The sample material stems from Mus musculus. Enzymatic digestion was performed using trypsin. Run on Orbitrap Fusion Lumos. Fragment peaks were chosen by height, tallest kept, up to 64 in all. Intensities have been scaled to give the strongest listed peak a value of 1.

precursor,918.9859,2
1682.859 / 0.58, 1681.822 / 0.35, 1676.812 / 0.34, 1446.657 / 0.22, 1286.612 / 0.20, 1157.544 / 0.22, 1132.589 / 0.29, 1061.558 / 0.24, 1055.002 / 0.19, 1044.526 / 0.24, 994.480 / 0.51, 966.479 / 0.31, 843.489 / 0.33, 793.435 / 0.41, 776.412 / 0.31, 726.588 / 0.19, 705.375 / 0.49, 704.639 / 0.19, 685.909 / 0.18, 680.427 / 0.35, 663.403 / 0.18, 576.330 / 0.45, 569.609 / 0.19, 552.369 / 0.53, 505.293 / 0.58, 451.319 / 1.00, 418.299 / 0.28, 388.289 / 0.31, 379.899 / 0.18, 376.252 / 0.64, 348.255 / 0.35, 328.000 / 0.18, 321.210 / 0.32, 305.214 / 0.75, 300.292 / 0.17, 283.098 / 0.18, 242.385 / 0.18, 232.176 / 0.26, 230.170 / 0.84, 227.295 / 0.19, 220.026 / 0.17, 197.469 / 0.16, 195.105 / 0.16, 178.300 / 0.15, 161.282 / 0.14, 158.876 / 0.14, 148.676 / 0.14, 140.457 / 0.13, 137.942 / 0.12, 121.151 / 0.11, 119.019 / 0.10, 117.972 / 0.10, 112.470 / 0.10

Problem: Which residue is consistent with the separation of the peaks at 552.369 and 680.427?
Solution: Gap 128.058: glutamine (Q), residue mass 128.059.

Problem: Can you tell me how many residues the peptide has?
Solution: 10 amino acid residues.

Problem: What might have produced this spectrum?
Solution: [+304.2071]-AEAEAW[+31.9898]YQTK[+304.2071] [90%]

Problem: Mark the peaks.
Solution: y1 = 451.319, intact tag = 305.214, b1 = 376.252, b2 = 505.293, y2 = 552.369, b6 = 994.480, b4 = 705.375, b3 = 576.330, y3 = 680.427, a1 = 348.255, y4 = 843.489, b5 = 776.412, a6 = 966.479, y6 = 1132.589, y5-NH3 = 1044.526, y5 = 1061.558, b7 = 1157.544, y3-NH3 = 663.403

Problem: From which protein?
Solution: Keratin, type II cytoskeletal 7 (Krt7, Q9DCV7), residues 271 to 280.

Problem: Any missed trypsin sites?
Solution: None present.

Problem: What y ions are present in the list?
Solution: y1, y2, y3, y4, y5 and y6.

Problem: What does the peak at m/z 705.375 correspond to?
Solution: At m/z 705.375: b4, corresponding to the first 4 residues (AEAE), charge 1+.